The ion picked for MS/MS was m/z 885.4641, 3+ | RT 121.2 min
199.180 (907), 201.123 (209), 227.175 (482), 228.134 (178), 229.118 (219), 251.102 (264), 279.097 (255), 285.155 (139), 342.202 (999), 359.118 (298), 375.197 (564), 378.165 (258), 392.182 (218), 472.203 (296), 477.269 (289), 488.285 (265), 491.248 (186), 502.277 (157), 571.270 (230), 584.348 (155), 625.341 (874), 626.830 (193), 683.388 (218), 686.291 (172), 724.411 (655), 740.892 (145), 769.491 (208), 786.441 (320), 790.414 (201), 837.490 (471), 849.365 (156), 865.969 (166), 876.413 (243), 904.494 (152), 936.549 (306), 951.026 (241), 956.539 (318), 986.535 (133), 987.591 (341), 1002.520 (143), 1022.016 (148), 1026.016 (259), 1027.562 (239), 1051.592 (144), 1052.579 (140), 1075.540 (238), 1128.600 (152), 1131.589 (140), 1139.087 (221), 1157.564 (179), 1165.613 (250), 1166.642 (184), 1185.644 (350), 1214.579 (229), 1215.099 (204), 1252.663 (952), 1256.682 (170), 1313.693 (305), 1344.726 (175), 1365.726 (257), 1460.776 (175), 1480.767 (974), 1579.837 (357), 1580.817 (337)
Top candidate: LLDYVDENLVDISNDVIVHIAER, 99%
Mods: none
Calculated mass: 2653.3599 Da
Precursor error: +4.0 ppm
Intensity explained: 67%
Bond coverage: 15 of 22
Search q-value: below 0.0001
Protein: Transcriptional antiterminator (BglG family) protein (BATR1942_04705, A0ABN3Z7U0)
Precursor neutral mass: 2653.370 Da
Order not shown by the fragments: Y4-V5, D6-L9, A21-R23
Annotated peaks: b3 (342.202); y13 (1480.767); y11 (1252.663); a2 (199.180); y5 (625.341); y6 (724.411); y3 (375.197); b2 (227.175); y7 (837.490); y14 (1579.837); y8 (936.549); internal-DEN (359.118); internal-DENL (472.203); y4 (488.285); internal-DY-CO (251.102); y18^2 (1026.016); internal-DYV (378.165); y12 (1365.726); internal-DY (279.097); y10 (1165.613); b9 (1075.540); y21^2 (1214.579); internal-LD (229.118); y12^2 (683.388); internal-LDY (392.182); internal-IS (201.123); y14^2 (790.414); y11^2 (626.830); internal-LDYV (491.248); b10-NH3 (1157.564); internal-NL (228.134); y13^2 (740.892); y9 (1051.592); b20-H2O^2 (1131.589)

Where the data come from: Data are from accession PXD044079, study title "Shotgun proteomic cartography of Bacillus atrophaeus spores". Source organism: Bacillus atrophaeus ATCC 9372. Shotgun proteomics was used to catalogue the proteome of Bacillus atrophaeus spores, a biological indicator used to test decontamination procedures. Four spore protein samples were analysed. Experimental condition: strain: ATCC 9372; material: spores; extract: SDS-PAGE single band, trypsin digest. Protease used: trypsin. Which instrument? Q Exactive HF.